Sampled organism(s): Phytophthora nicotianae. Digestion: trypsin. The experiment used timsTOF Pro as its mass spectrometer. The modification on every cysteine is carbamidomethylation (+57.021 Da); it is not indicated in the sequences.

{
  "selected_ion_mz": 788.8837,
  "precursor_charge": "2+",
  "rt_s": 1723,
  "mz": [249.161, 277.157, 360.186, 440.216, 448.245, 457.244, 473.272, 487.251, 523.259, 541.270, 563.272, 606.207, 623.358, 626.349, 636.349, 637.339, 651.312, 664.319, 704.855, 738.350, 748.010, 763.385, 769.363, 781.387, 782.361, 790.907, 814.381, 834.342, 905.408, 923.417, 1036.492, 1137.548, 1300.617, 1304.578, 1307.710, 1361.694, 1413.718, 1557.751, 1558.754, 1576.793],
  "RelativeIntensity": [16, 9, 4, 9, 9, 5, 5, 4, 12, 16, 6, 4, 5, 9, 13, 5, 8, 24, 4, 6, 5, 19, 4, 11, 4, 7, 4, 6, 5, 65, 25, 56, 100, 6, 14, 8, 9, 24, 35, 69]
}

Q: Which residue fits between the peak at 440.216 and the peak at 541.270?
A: With a residue mass of 101.048, threonine (T) matches the gap of 101.054.

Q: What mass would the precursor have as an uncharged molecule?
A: Evaluating 2 × (m/z − 1.00728) gives 1575.753 Da.

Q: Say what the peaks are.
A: 448.245 is y(4), 563.272 is y(5), 664.319 is y(6), 763.385 is y(7), 923.417 is y(8), 1036.492 is y(9), 1137.548 is y(10), 1300.617 is y(11), 1413.718 is y(12), 277.157 is b(2), 440.216 is b(3), 541.270 is b(4), 814.381 is b(6), 905.408 is y(8)-H2O, 523.259 is b(4)-H2O, 636.349 is b(5)-H2O, 249.161 is a(2)

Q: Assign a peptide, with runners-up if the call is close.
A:
1) YLYTLCVTDTEKA | firm, 99%

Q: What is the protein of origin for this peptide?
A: 60S ribosomal protein L38 (L914_11494, W2IQQ0), residues 41 to 53 (not unique: other genes encoding it, 1).

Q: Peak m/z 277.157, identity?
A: m/z 277.157 corresponds to b(2), i.e. the first 2 residues (YL), charge 1+.

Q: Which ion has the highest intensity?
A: The identity of the m/z 1300.617 peak is y(11): the last 11 residues (YTLCVTDTEKA), charge 1+.